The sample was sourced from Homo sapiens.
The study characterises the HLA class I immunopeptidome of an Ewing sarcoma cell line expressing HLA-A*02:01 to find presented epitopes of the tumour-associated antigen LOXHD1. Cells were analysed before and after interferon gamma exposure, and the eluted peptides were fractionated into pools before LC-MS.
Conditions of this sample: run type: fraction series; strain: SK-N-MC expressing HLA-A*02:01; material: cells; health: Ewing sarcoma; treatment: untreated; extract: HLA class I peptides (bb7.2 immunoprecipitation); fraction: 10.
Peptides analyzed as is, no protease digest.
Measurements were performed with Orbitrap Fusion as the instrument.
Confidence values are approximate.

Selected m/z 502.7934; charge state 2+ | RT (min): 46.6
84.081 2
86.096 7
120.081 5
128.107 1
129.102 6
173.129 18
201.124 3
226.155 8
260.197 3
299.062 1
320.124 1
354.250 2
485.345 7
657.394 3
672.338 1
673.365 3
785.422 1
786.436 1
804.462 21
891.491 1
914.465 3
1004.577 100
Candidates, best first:
* SIFGDPKKL (0.50)
* SIFGDPKKI (0.50)
Mass alone cannot separate the I and L versions.
Precursor neutral mass: 1003.572 Da
Annotated peaks, taking the likeliest candidate:
260.197  y2
485.345  y4
657.394  y6
804.462  y7
201.124  b2
173.129  a2
1004.577  p
320.124  internal FGD
354.250  internal PKK
84.081  Imm-K-NH3
86.096  Imm-L/I
120.081  Imm-F